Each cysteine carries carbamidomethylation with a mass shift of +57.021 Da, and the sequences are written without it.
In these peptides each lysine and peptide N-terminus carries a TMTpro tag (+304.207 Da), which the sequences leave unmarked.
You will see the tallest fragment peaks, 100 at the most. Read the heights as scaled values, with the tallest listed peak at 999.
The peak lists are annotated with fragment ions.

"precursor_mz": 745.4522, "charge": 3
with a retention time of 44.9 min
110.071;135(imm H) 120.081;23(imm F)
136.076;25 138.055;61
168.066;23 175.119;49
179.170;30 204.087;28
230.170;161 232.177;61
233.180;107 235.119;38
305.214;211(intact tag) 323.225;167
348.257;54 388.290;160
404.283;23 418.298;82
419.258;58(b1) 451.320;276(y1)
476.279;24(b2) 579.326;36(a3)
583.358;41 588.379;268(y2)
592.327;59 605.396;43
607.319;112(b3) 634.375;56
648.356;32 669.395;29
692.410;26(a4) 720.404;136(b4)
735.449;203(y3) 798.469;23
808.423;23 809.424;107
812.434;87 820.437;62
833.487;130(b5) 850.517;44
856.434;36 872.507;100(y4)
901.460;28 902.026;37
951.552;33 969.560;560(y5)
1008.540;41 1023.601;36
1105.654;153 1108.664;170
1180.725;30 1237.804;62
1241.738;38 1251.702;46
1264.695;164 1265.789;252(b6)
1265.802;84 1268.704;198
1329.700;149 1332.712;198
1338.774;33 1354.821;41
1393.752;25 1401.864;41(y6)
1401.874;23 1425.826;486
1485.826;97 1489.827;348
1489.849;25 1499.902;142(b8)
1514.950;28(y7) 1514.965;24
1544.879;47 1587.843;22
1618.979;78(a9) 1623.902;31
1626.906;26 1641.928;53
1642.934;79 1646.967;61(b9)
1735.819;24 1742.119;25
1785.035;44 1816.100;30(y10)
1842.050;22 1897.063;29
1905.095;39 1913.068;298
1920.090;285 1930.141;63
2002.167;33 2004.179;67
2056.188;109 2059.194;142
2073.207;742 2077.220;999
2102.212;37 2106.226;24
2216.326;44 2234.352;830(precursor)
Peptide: NGMILKPHFHK, 0.99
Mods: only the fixed ones; Elemental formula: C85[13C]21H171N21[15N]6O22S; Calculated monoisotopic mass: 2233.3339 Da; Mass error: +0.4 ppm; Observed mass: 2233.335 Da; Residues whose order the peaks leave open: none
Probably co-isolated: DATPPPVPAERPSYK/3 at m/z 745.09, with 592.327 -> b3 | 798.469 -> y4 | 1251.702 -> y8 | 1544.879 -> y11 | 1641.928 -> y12

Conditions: In terms of species, the sample is from Rattus norvegicus. Experimental condition: material: hippocampus; time: aged (70 weeks old at start); tmt mix: ethanol gavage and water gavage rats; fraction: 24. Digestion was done with trypsin. Note that the instrument was Q Exactive HF.